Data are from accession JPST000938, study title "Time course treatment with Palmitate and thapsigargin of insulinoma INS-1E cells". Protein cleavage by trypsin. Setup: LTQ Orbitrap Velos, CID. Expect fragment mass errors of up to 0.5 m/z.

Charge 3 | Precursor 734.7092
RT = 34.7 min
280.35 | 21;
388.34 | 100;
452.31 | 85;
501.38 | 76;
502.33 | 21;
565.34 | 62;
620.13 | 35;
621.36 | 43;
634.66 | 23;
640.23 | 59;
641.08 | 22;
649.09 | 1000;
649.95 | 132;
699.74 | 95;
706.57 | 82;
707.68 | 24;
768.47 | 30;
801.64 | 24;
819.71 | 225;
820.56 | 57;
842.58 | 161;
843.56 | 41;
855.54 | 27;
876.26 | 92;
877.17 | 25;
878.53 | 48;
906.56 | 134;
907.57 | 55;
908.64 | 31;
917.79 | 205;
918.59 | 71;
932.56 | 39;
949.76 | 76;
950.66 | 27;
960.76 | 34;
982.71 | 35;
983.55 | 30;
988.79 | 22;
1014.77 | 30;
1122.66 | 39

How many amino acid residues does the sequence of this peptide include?
17 residues.

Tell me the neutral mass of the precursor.
With 1.00728 as the proton mass, (m/z − 1.00728) × 3 = 2201.106 Da.

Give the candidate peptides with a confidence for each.
[+304.2054]-M[+15.9949]IPEDGPAAQSPERVER
Estimated probability: 0.99

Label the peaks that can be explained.
649.09 → y12(2+)
819.71 → y15(2+)
906.56 → b5
876.26 → y16(2+)
452.31 → b1
706.57 → y13(2+)
565.34 → b2
907.57 → b5 M+1
878.53 → a5
768.47 → y6-17
1014.77 → b16(2+)
855.54 → y7-17
280.35 → y4(2+)

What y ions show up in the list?
y4, y12, y13, y15 and y16.